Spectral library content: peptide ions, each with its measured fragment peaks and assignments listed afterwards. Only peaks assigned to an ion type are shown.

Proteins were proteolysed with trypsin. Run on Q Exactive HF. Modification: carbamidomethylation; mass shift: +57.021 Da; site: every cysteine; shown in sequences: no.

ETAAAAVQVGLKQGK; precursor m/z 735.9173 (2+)
129.103 96 y1-H2O
147.113 72 y1
284.125 80 b3-H2O
302.132 39 b3
460.295 34 y4
630.394 58 y6
729.467 42 y7
857.513 60 y8
956.596 92 y9
1098.670 100 y11
Certainty: high